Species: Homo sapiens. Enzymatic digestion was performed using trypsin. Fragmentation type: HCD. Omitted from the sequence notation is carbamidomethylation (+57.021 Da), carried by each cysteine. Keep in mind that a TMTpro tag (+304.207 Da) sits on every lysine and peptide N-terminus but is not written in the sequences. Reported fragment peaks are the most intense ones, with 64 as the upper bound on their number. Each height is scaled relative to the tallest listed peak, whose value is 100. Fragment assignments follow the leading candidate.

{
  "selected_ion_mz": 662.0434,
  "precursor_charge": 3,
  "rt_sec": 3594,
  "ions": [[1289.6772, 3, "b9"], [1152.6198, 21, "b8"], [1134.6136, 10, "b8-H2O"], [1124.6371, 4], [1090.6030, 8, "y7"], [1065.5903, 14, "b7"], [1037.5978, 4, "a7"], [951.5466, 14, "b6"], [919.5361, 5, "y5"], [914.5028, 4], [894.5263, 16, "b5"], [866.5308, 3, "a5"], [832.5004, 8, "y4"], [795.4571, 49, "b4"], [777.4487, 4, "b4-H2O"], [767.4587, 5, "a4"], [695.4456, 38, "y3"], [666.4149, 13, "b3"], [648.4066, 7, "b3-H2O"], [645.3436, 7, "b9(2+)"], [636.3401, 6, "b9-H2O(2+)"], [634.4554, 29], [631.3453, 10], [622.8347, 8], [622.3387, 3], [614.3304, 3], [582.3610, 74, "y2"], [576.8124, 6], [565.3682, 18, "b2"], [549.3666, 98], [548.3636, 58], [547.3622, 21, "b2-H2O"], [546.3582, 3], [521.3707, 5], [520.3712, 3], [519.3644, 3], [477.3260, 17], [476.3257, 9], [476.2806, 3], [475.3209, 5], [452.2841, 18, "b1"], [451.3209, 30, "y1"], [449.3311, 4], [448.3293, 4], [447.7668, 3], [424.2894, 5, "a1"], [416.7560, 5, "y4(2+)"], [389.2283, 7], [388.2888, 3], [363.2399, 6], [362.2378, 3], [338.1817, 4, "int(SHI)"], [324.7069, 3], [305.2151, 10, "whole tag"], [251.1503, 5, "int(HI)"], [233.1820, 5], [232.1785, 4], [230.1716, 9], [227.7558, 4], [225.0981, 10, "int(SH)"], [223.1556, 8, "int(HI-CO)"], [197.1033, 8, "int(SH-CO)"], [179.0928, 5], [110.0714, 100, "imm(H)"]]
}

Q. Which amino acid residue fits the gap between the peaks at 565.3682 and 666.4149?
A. The step is 101.0467; threonine (T) has residue mass 101.0477 and matches it.

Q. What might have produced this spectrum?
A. FLTEVGNSHIMK (99%)

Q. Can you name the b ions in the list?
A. b1, b2, b3, b4, b5, b6, b7, b8 and b9.

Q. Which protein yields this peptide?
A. Dual E2 ubiquitin-conjugating enzyme/E3 ubiquitin-protein ligase BIRC6 (BIRC6, Q9NR09), residues 3689 to 3700.

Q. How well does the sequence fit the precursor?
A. Theoretical m/z = 662.0442, thus error = -1.3 ppm.

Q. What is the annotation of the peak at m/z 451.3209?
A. Peak at m/z 451.3209, assigned y1: the last residue (K), charge 1+.